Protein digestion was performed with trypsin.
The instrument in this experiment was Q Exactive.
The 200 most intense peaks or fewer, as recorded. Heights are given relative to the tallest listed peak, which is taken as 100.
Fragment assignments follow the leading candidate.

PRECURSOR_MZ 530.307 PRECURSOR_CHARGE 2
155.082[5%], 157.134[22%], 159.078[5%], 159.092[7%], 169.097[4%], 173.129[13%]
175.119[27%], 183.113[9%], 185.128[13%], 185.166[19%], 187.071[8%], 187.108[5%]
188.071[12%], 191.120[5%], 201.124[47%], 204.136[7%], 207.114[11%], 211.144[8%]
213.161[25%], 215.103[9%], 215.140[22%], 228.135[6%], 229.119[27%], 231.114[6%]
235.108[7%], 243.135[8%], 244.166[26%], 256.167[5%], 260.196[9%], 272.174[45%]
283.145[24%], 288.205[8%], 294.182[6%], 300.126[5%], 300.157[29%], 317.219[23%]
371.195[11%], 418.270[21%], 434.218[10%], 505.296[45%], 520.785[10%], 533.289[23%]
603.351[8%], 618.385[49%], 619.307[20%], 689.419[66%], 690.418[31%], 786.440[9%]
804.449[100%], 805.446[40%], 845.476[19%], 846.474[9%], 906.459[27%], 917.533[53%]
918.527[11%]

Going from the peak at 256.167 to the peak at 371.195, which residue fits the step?
Here the gap is 115.028, a match for aspartate (D) with its residue mass of 115.027.

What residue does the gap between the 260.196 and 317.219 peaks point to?
The match is glycine (G): gap 57.023, residue mass 57.021.

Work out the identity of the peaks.
260.196: y_2 +IK; 317.219: y_3 +G; 418.270: y_4 +T; 505.296: y_5 +S; 618.385: y_6 +L; 689.419: y_7 +A; 804.449: y_8 +D; 917.533: y_9 +L; 256.167: b_3 +AAL; 371.195: b_4 +D; 786.440: y_8-18; 300.157: int(ALD); 690.418: y_7+i; 805.446: y_8+i

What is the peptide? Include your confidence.
AALDALSTGIK
Certainty: confident, 99%

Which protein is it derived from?
Small ribosomal subunit protein uS11c (rps11, A0T0Z3, Thalassiosira pseudonana), residues 71 to 81.

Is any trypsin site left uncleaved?
No missed cleavages.